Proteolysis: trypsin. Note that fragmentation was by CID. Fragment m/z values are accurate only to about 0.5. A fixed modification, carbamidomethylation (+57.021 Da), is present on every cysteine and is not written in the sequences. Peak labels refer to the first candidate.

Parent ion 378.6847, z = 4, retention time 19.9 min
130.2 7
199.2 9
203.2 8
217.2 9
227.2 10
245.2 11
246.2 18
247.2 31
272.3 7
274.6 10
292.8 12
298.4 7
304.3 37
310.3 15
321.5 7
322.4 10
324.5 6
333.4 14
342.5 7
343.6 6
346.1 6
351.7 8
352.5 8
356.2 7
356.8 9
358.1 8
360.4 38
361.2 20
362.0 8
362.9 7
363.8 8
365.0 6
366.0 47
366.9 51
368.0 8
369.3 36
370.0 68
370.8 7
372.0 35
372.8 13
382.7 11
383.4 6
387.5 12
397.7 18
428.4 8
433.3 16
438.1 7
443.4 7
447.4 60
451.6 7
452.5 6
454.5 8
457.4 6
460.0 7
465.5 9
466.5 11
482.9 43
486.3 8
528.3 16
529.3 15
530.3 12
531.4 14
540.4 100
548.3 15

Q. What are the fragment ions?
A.
333.4: y5²⁺
382.7: y6²⁺
447.4: y7²⁺
482.9: y8²⁺
540.4: y9²⁺
304.3: b2
433.3: b3
217.2: b3²⁺
548.3: b4
310.3: b5²⁺
130.2: y1-NH3
531.4: b4-NH3 or y9-H2O²⁺

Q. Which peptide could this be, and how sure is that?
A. RFEDAEVQKDM(+15.99)K, probability 0.95

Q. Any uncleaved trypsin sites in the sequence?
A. Missed after R1 and K9; count 2.

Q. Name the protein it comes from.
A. Stress-70 protein, mitochondrial (CGI_10016162, K1P9D0), residues 143 to 154; it is shared, with other genes numbering 3.

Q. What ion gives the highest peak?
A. Peak m/z 540.4 -> y9²⁺: the last 9 residues (DAEVQKDMK), charge 2+.

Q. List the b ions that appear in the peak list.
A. b2, b3, b4 and b5.